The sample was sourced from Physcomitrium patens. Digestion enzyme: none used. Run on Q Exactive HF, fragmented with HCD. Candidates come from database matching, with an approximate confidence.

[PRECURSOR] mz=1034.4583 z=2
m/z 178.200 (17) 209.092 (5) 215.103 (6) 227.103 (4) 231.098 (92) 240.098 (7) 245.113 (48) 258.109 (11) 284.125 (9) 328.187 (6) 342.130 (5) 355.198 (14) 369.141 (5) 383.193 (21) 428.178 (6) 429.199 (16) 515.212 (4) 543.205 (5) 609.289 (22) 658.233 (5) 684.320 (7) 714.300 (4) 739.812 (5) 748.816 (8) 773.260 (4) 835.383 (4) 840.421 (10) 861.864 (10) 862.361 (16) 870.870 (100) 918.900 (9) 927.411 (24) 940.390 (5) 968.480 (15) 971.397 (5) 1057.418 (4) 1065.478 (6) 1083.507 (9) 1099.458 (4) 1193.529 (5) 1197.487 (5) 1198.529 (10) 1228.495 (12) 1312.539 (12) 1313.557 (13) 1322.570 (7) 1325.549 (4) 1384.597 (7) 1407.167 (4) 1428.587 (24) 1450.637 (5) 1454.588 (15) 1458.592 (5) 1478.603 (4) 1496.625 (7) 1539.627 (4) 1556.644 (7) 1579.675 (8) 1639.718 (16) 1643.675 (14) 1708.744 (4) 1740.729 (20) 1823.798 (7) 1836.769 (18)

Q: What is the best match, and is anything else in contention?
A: VDLPSQDDDDGARGPTPSPE (confident)

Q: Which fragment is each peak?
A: 870.870 [y17^2], 245.113 [y2], 927.411 [y18^2], 1428.587 [y14], 609.289 [y6-18], 1740.729 [y17], 429.199 [y4], 862.361 [y17-17^2], 1639.718 [b16], 968.480 [y10], 1643.675 [y16], 1313.557 [y13], 1228.495 [b12], 840.421 [y8], 861.864 [y17-18^2], 1198.529 [y12], 1083.507 [y11], 918.900 [y18-17^2], 1823.798 [b18], 1556.644 [y15], 684.320 [y7], 1384.597 [b13], 215.103 [b2], 328.187 [b3], 428.178 [PSQD internal], 543.205 [PSQDD internal], 658.233 [PSQDDD internal], 227.103 [y2-18], 1539.627 [y15-17]
Further peaks fit a co-eluting peptide: APDVPEPETEQEQEQEPD, charge 2, m/z 1033.94; its peaks: 231.098 [y2], 284.125 [b3], 383.193 [b4], 835.383 [b8], 1065.478 [b10], 1193.529 [b11], 1322.570 [b12], 1450.637 [b13], 1458.592 [y12], 1579.675 [b14], 1836.769 [b16]